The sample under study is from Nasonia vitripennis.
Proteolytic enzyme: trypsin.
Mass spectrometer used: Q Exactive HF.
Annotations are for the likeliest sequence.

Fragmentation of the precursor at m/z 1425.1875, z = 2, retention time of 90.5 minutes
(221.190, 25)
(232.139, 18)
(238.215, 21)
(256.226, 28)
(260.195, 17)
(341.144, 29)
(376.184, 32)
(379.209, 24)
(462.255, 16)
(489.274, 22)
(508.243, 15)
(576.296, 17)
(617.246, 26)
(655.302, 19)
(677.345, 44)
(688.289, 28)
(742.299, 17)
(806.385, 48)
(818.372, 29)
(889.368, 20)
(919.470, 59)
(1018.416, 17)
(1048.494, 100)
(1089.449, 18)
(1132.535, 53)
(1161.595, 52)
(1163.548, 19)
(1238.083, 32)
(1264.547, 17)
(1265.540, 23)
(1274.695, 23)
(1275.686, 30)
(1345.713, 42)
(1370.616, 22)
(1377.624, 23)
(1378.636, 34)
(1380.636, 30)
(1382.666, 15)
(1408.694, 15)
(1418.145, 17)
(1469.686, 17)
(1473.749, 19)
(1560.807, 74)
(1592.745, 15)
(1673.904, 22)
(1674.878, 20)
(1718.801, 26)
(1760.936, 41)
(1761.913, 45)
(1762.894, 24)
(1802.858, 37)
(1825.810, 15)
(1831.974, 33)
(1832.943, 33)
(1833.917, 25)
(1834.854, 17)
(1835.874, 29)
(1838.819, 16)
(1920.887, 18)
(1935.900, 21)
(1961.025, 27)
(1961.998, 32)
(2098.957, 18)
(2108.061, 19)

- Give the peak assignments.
  y2 260.195; y4 462.255; y5 576.296; y6 677.345; y7 806.385; y8 919.470; y10 1161.595; y11 1274.695; y12 1345.713; y14 1560.807; y15 1673.904; y16 1760.936; y17 1831.974; y18 1961.025; y19 2108.061; b8 742.299; b9 889.368; b10 1018.416; b11 1089.449; PDQ internal 341.144; PDQFEA internal 688.289

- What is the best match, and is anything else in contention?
  SGGAEPDQFEASISQALLELETNSDLK (prob. 0.99)

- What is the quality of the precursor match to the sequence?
  A theoretical m/z of 1425.1880 puts the error at -0.3 ppm.

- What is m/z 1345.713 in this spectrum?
  The peak at m/z 1345.713 belongs to y12, i.e. the last 12 residues (ALLELETNSDLK), charge 1+.

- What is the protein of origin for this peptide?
  40S ribosomal protein S7 (100114772, A0A7M7QMA7), residues 12 to 38.

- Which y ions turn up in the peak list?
  y2, y4, y5, y6, y7, y8, y10, y11, y12, y14, y15, y16, y17, y18 and y19.